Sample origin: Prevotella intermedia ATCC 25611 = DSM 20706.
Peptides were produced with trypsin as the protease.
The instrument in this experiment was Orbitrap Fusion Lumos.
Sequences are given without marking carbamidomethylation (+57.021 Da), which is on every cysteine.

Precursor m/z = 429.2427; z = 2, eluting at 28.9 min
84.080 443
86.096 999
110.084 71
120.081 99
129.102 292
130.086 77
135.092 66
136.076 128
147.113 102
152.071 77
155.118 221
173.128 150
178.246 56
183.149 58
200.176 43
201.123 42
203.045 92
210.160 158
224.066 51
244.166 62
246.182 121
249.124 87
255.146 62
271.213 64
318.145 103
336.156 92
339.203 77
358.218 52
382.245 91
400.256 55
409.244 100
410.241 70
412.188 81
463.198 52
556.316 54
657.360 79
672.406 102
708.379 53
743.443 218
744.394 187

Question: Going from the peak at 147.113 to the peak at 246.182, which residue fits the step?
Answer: A difference of 99.069 is observed; it matches valine (V), residue mass 99.068.

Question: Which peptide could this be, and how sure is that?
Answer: LSTFYVK, probability 0.99

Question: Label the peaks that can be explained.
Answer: y_1 at 147.113, y_2 at 246.182, y_3 at 409.244, y_4 at 556.316, y_5 at 657.360, y_6 at 744.394, b_2 at 201.123, y_1-H2O at 129.102, y_1-NH3 at 130.086, a_2 at 173.128, TF internal at 249.124, STF-H2O internal at 318.145, STF internal at 336.156, TFY internal at 412.188, imm(K-NH3) at 84.080, imm(L/I) at 86.096, imm(F) at 120.081, imm(Y) at 136.076

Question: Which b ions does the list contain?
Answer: b2.